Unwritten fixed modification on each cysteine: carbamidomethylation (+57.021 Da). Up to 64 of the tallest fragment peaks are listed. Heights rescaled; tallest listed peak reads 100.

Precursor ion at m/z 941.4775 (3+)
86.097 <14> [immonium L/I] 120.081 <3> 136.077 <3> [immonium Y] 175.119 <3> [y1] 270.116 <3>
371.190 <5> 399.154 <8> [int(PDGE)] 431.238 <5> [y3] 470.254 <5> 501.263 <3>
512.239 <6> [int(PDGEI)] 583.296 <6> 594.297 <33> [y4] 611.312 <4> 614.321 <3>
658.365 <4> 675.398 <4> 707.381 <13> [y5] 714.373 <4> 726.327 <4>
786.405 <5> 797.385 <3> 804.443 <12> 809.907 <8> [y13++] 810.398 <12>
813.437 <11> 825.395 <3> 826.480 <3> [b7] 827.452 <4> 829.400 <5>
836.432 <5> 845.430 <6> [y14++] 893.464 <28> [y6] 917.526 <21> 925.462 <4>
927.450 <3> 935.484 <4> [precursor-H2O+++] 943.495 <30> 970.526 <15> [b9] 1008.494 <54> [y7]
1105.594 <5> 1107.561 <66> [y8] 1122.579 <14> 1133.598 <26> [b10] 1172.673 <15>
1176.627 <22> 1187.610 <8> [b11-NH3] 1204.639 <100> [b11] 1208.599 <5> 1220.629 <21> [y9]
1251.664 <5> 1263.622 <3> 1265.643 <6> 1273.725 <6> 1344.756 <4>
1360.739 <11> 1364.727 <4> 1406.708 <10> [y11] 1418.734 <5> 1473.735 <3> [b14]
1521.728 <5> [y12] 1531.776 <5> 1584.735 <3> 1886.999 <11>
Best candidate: QLLRDTVSGYAPDGEIVDWIYQQR
ID confidence: 99%
Chemical formula: C126H192N34O40
Precursor mass error: +2.5 ppm

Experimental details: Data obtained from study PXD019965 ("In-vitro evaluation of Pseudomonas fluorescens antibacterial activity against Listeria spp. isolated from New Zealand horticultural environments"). Organism of origin: Pseudomonas fluorescens. Sample details: material: cells; medium: BHI broth; time: 24 h growth; extract: whole-cell lysate, tryptic digest. Peptides were generated by digestion with trypsin. The peptides were measured on TripleTOF 6600.